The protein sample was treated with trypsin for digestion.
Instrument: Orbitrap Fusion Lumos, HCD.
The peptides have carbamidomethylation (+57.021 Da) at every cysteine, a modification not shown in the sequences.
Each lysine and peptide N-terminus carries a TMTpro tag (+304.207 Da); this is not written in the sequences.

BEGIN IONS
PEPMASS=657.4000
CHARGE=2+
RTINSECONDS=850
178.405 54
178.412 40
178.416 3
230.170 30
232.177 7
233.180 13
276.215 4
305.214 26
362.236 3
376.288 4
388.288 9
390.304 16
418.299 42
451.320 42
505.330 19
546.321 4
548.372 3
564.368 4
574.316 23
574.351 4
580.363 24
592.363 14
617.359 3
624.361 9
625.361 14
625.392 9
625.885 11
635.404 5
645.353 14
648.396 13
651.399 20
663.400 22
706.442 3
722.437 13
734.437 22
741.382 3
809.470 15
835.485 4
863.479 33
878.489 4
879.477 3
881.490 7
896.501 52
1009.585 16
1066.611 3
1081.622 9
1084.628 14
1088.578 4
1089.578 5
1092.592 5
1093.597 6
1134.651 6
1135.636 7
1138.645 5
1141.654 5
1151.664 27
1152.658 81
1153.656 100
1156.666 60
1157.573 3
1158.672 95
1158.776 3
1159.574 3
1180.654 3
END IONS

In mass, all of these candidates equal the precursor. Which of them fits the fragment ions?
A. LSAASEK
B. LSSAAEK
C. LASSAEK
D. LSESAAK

Answer: B

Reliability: 99%
Labelled peaks: y6 = 896.501, b1 = 418.299, y1 = 451.320, b6 = 863.479, cleaved tag = 305.214, y2 = 580.363, b4 = 663.400, b5 = 734.437, y3 = 651.399, b2 = 505.330, a1 = 390.304, y5 = 809.470, b3 = 592.363, y4 = 722.437, p-H2O++ = 648.396, a4 = 635.404, a6 = 835.485, a3 = 564.368, b3-H2O = 574.351, y6-H2O = 878.489, a5 = 706.442, y6-NH3 = 879.477